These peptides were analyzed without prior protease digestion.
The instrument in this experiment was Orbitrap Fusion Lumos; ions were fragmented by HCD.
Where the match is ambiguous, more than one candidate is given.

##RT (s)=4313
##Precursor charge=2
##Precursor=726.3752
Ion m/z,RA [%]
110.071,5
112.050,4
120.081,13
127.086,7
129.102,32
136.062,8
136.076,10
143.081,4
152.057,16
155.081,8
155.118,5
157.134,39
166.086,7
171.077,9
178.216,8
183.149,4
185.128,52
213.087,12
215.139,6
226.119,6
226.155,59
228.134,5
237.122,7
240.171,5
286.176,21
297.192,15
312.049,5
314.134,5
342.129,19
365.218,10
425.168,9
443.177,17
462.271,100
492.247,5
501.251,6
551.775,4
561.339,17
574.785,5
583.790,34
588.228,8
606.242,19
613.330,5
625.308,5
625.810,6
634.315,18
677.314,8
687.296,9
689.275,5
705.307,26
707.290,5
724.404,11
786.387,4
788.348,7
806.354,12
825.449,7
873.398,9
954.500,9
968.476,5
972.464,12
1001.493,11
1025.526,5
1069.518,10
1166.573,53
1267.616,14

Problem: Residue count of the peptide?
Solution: It has 13 residues.

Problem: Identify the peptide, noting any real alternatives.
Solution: {"ALTPDETYVPKAF": 0.99}

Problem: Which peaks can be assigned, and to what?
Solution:
462.271: y4
226.155: int. PK
1166.573: y10
185.128: b2
157.134: a2
583.790: y10^2
705.307: int. PDETYV
286.176: b3
606.242: int. PDETY
342.129: int. PDE
634.315: y11^2
561.339: y5
443.177: int. TPDE
297.192: int. PKA
1267.616: y11
120.081: F immonium
972.464: b9-18
213.087: int. PD
724.404: y6
136.076: Y immonium
365.218: y3
1069.518: y9
873.398: b8-18
954.500: y8
237.122: y2
166.086: y1
825.449: y7
215.139: int. LT
625.810: y11-18^2+i
625.308: y11-18^2
314.134: int. TPD
574.785: y10-18^2